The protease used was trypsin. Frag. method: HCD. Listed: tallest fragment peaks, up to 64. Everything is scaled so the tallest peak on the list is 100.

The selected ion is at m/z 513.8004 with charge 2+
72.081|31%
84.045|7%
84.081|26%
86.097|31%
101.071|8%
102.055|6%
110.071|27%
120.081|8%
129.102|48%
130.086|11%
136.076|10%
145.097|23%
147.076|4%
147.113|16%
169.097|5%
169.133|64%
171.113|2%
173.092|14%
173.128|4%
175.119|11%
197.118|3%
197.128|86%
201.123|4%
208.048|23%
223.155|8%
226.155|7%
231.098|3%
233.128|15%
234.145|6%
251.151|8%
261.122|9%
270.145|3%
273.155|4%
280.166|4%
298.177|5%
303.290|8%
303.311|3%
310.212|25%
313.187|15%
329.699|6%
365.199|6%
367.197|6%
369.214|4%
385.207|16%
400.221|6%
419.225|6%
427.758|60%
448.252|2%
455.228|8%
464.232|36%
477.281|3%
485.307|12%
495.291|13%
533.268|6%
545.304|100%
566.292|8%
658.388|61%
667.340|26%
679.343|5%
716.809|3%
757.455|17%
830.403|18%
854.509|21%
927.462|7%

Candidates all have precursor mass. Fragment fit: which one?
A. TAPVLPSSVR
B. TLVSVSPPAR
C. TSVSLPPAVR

A, peptide TAPVLPSSVR. b and y ions with a match: 12 for A, 1 for B and 1 for C.

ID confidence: 99%
Identified fragments:
- y1 +R, 175.12
- y4 +SSV, 448.25
- y5 +P, 545.30
- y5^2, 273.16
- y6 +L, 658.39
- y6^2, 329.70
- y7 +V, 757.46
- y8 +P, 854.51
- y8^2, 427.76
- b2 +TA, 173.09
- b3 +P, 270.15
- b4 +V, 369.21
- a2, 145.10
- internal-LPS-18, 280.17
- internal-LPS, 298.18
- internal-PVL, 310.21
- internal-LPSS, 385.21
- V immonium, 72.08
- L/I immonium, 86.10